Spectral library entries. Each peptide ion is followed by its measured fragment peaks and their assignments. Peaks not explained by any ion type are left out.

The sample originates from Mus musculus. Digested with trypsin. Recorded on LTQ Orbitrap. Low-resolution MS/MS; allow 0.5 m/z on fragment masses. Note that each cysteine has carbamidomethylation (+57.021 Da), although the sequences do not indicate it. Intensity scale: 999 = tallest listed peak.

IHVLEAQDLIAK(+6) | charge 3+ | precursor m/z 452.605
[251.13 503] (b2)
[322.21 67] (a3)
[332.42 358] (b6++)
[337.33 213] (y3)
[347.22 313] (y6++)
[387.38 369] (b7-H2O++)
[396.20 737] (b7++)
[463.40 82] (b4)
[565.35 999] (y5)
[592.39 422] (b5)
[593.39 174] (b5 M+1)
[602.30 133] (b11++)
[663.43 328] (b6)
[664.51 61] (b6 M+1)
[693.43 361] (y6)
[694.54 91] (y6 M+1)
[764.51 64] (y7)
Confidence: very strong

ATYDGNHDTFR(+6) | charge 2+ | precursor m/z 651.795
[341.16 36] (y5++)
[426.74 113] (y7++)
[429.27 165] (y3)
[433.20 21] (b4-H2O)
[484.37 113] (y8++)
[544.36 79] (y4)
[545.24 13] (y4 M+1)
[557.18 84] (y9-H2O++ or y9-NH3++)
[565.71 360] (y9++)
[616.19 83] (y10++)
[643.00 999] (parent-H2O++)
[681.32 81] (y5)
[741.25 27] (b7-H2O)
[759.22 32] (b7)
[760.41 16] (b7 M+1)
[795.36 30] (y6)
[852.45 321] (y7)
[853.45 36] (y7 M+1)
[874.28 127] (b8)
[875.42 21] (b8 M+1)
[967.34 119] (y8)
[968.36 30] (y8 M+1)
Confidence: very strong